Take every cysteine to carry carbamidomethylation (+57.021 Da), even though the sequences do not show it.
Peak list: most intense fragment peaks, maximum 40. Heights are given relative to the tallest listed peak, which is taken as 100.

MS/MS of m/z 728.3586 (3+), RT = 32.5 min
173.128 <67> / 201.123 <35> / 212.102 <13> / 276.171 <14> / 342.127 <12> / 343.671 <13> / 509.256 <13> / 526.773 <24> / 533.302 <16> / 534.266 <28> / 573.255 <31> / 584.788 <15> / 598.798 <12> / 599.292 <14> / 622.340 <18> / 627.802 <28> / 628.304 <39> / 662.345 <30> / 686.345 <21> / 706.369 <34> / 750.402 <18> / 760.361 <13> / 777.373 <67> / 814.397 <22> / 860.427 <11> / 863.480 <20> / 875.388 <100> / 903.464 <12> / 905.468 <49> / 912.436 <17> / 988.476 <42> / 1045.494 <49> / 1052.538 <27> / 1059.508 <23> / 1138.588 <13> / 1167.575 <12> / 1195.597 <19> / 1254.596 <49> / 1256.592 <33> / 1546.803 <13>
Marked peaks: 342.127 -> internal PED, 343.671 -> y5^2, 509.256 -> y4-64, 534.266 -> b4, 573.255 -> y4, 622.340 -> y5-64, 686.345 -> y5, 750.402 -> y6-64, 760.361 -> b6, 814.397 -> y6, 863.480 -> y7-64, 875.388 -> b7, 988.476 -> b8, 1045.494 -> b9, 1195.597 -> y10, 1256.592 -> b11
Candidate sequences:
1. RTFEPEDIGPNIQLHM(ox)NR | very high
Modifications: oxidation on M16 | Molecular formula: C93H147N29O30S | Precursor mass error: -2.3 ppm | Intensity explained: 41% | Backbone bonds with an ion: 9 of 17 | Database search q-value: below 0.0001 | Source protein: NADH dehydrogenase subunit G (nuoG, A5FKK1) | Precursor neutral mass: 2182.054 Da | Order not shown by the fragments: R1-E4, P5-E6, P10-N11, H15-R18
Apparently also in the isolation window: SLSDFKDEIASSR, 2+, precursor 727.86. Ions: 201.123 -> b2, 533.302 -> y5, 662.345 -> y6, 777.373 -> y7, 905.468 -> y8, 1052.538 -> y9, 1254.596 -> y11

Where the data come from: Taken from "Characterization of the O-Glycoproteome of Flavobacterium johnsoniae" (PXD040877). In terms of species, the sample is from Flavobacterium johnsoniae UW101. Experimental condition: strain: UW101; extract: SDS-PAGE gel bands, trypsin digest. The digest was prepared with trypsin. Spectra were acquired on Orbitrap Fusion Lumos.